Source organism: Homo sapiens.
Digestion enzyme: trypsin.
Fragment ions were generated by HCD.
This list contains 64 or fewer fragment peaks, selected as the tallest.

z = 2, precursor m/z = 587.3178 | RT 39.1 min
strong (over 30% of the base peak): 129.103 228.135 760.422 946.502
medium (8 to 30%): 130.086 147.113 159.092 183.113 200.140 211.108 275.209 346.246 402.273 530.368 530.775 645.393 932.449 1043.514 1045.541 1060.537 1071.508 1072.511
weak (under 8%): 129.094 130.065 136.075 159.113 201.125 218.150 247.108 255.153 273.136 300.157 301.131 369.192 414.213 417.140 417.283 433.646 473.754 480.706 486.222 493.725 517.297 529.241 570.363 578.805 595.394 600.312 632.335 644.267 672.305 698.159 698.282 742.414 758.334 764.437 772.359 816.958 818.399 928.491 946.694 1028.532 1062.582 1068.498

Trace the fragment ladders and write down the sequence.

With m/z 587.3178 and charge 2+, the precursor has a neutral mass of 1172.621 Da.

y series, C-terminal residue first, counted from water plus a proton (19.018):
y1 147.113: +128.095 = K
y2 275.209: +128.096 = K
y3 346.246: +71.037 = A
y4 417.283: +71.037 = A
y5 530.368: +113.085 = L/I
y6 645.393: +115.025 = D
y7 760.422: +115.029 = D
y8 946.502: +186.080 = W
y9 1060.537: +114.035 = N
Gap from the last y ion to MH+: 113.09 = L/I

b series, reading in from the N-terminus, initial value a proton (1.007):
b2 228.135: +227.128 = a mass that would fit A + R, or L/I + N, or Q + V
b3 414.213: +186.078 = W
b4 529.241: +115.028 = D
b5 644.267: +115.026 = D

Match: INWDDLAAKK, calculated mass 1172.619 Da. Caveat: nothing in these steps tells L from I.

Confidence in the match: very strong
Fragment ions: 147.113 -> y1, 275.209 -> y2, 346.246 -> y3, 417.283 -> y4, 530.368 -> y5, 645.393 -> y6, 760.422 -> y7, 946.502 -> y8, 473.754 -> y8++, 1060.537 -> y9, 530.775 -> y9++, 228.135 -> b2, 414.213 -> b3, 529.241 -> b4, 644.267 -> b5, 129.103 -> y1-H2O, 130.086 -> y1-NH3, 742.414 -> y7-H2O, 928.491 -> y8-H2O, 1043.514 -> y9-NH3, 211.108 -> b2-NH3, 200.140 -> a2, 578.805 -> prec-NH3++, 273.136 -> internal-NW-CO, 300.157 -> internal-DLA, 301.131 -> internal-NW, 417.140 -> internal-WDD, 159.092 -> imm W